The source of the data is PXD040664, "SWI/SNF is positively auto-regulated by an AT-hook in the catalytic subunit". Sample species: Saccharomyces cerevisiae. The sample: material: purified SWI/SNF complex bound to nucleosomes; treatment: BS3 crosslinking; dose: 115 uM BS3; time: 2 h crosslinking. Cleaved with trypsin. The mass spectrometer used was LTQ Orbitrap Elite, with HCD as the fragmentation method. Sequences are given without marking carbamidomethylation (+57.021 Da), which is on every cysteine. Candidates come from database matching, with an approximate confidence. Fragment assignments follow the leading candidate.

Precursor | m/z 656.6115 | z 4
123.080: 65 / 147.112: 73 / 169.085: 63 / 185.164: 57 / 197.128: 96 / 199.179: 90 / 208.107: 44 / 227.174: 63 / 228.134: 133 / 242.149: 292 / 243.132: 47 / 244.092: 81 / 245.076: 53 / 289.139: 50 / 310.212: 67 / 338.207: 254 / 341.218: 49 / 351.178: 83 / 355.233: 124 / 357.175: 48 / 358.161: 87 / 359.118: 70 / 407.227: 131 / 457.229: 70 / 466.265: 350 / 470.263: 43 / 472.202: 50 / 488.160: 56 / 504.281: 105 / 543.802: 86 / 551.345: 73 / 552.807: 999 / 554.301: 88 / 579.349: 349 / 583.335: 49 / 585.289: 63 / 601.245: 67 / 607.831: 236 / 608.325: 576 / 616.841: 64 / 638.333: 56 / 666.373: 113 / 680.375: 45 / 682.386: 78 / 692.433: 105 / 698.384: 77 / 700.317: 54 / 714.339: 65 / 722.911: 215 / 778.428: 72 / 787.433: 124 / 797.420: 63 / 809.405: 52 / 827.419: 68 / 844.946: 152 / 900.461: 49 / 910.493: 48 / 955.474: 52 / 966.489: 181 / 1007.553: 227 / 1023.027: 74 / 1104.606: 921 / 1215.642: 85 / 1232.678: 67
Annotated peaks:
* 147.11 = y1
* 197.13 = a2
* 199.18 = int(IL-CO)
* 227.17 = int(IL)
* 228.13 = y5^3
* 242.15 = int(LQ)
* 243.13 = int(EL)
* 244.09 = int(DQ)
* 245.08 = int(DE)
* 310.21 = a3
* 338.21 = b3
* 341.22 = int(LVQ)
* 355.23 = int(ILQ)
* 357.18 = int(LDQ)
* 358.16 = int(DEL)
* 359.12 = int(DQD)
* 407.23 = y3
* 457.23 = int(DELV)
* 466.27 = b4
* 470.26 = int(QILD)
* 472.20 = int(LDQD)
* 488.16 = int(DQDE)
* 504.28 = y8^2
* 543.80 = y9-H2O^2
* 552.81 = y9^2
* 554.30 = y4
* 579.35 = b5
* 607.83 = y10-H2O^2
* 608.33 = y10-NH3^2
* 616.84 = y10^2
* 666.37 = y11^2
* 682.39 = y5
* 692.43 = b6
* 698.38 = int(PPLDKF)
* 722.91 = y12^2
* 778.43 = y13-H2O^2
* 787.43 = y13^2
* 797.42 = y6
* 844.95 = y14^2
* 900.46 = y15-NH3^2
* 910.49 = y7
* 966.49 = y16^2
* 1007.55 = y8
* 1023.03 = y17^2
* 1104.61 = y9
* 1215.64 = y10-NH3
Plausible peptides:
1. (-17.03)-QILQILDQDELVQPPLDKFPYK (prob. 90%)
Modifications: cyclisation to pyroglutamate on the N-terminus
Formula: C123H191N27O36
Theoretical neutral mass: 2622.3945 Da
Error: +8.5 ppm
Intensity explained: 87%